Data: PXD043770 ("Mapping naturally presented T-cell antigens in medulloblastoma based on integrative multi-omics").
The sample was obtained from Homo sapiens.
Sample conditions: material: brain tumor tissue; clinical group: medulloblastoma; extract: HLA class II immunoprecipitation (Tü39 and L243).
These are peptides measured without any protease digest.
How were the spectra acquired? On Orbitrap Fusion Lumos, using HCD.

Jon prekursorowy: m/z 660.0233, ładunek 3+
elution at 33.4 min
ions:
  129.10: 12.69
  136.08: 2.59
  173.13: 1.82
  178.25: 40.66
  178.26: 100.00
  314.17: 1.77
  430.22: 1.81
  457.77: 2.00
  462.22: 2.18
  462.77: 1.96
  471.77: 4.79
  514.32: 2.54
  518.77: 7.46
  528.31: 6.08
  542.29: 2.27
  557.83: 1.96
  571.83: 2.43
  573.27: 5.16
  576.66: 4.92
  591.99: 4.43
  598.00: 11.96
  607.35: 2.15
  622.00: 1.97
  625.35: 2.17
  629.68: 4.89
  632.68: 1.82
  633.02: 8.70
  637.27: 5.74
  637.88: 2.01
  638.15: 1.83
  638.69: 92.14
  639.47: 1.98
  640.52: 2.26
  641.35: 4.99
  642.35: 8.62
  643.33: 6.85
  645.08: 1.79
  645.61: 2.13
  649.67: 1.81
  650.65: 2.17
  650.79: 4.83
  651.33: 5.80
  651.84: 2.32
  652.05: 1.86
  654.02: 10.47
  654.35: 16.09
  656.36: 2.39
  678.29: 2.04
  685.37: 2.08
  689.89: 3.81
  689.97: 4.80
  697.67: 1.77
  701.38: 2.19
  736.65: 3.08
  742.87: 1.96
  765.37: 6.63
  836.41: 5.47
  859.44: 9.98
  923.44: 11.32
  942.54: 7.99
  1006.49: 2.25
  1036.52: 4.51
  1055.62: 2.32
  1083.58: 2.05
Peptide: ISRIKQSELSAKM[Oxidation]REW
How sure: 90%
Alternatives: none found
Elemental formula: C85H144N26O26S
Mass error: +0.8 ppm
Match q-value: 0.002
Organism: Homo sapiens
Stretches of unproven order: I1-E8, M13-W16
Fragment matches: a2 at 173.13 | y7-CH4SO^2 at 430.22 | y7^2 at 462.22 | b8-H2O^2 at 462.77 | b8^2 at 471.77 | y8^2 at 518.77 | b9^2 at 528.31 | b10^2 at 571.83 | y4-CH4SO at 573.27 | b11^2 at 607.35 | y4 at 637.27 | precursor-CH4SO^3 at 638.69 | precursor-H2O^3 at 654.02 | precursor-NH3^3 at 654.35 | y5 at 765.37 | y6 at 836.41 | y7-CH4SO at 859.44 | y7 at 923.44 | b8 at 942.54 | y8 at 1036.52 | b9 at 1055.62